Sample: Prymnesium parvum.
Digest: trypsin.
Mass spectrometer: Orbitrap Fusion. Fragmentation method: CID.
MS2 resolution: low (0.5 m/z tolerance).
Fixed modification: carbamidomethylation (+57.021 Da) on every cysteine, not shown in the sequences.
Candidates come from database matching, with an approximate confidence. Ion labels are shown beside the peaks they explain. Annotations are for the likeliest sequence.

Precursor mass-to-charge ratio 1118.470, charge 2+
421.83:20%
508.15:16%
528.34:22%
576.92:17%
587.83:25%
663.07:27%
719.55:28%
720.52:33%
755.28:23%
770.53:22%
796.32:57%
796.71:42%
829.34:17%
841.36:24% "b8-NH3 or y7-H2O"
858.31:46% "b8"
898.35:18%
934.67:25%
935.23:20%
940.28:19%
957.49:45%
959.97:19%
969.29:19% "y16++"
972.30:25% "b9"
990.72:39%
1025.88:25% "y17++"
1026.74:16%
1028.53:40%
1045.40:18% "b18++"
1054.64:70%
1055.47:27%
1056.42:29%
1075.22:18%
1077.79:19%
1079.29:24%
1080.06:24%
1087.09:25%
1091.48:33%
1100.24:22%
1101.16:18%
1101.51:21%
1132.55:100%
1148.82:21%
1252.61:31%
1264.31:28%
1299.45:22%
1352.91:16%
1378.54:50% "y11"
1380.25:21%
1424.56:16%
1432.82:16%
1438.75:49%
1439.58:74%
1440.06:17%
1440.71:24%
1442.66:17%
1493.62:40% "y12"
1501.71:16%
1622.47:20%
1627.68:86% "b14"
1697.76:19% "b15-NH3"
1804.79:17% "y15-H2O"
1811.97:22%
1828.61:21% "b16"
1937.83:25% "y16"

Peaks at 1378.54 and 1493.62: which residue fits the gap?
A difference of 115.08 is observed; it matches aspartate (D), residue mass 115.03.

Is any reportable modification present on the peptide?
No, none.

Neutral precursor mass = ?
2234.925 Da. Working: subtract the proton mass 1.00728 from the m/z, then multiply by 2.

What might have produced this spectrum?
GKLDEAEDNMNCHLSNCTK, confident

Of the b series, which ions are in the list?
b8, b9, b14, b16 and b18.

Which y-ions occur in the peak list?
y11, y12, y16 and y17.